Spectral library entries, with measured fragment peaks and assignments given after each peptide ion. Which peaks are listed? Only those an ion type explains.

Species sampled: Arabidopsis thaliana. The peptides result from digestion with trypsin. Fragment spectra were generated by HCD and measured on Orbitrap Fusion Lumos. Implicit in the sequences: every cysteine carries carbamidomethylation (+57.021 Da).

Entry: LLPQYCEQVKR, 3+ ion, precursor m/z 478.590
mz = 136.075; i = 72; assignment = immonium Y
mz = 175.118; i = 100; assignment = y1+
mz = 199.180; i = 77; assignment = a2+
mz = 403.201; i = 56; assignment = y9+++
mz = 547.262; i = 69; assignment = y8-NH3++
mz = 604.294; i = 28; assignment = y9++
mz = 659.378; i = 30; assignment = y5+
mz = 819.415; i = 41; assignment = y6+
mz = 982.477; i = 97; assignment = y7+
Match probability: 99%

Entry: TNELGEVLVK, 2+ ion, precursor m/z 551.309
mz = 129.102; i = 26; assignment = y1-H2O+
mz = 130.086; i = 12; assignment = y1-NH3+
mz = 147.112; i = 38; assignment = y1+
mz = 199.071; i = 30; assignment = b2-NH3+
mz = 216.097; i = 67; assignment = b2+
mz = 246.181; i = 22; assignment = y2+
mz = 286.140; i = 28; assignment = GEV internal
mz = 328.113; i = 34; assignment = b3-NH3+
mz = 345.140; i = 35; assignment = b3+
mz = 359.265; i = 24; assignment = y3+
mz = 399.223; i = 31; assignment = LGEV internal
mz = 644.397; i = 100; assignment = y6+
mz = 757.481; i = 32; assignment = y7+
mz = 886.521; i = 33; assignment = y8+
Match probability: 99%

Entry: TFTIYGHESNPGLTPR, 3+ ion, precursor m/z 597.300
mz = 110.071; i = 25; assignment = immonium H
mz = 120.080; i = 40; assignment = immonium F
mz = 136.075; i = 29; assignment = immonium Y
mz = 175.119; i = 28; assignment = y1+
mz = 221.128; i = 100; assignment = a2+
mz = 249.123; i = 23; assignment = b2+
mz = 320.691; i = 21; assignment = y6++
mz = 543.325; i = 31; assignment = y5+
mz = 554.270; i = 19; assignment = y10++
mz = 640.376; i = 47; assignment = y6+
mz = 664.328; i = 17; assignment = y12++
mz = 754.428; i = 20; assignment = y7+
mz = 771.390; i = 18; assignment = y14++
mz = 841.456; i = 28; assignment = y8+
mz = 970.489; i = 25; assignment = y9+
Match probability: 99%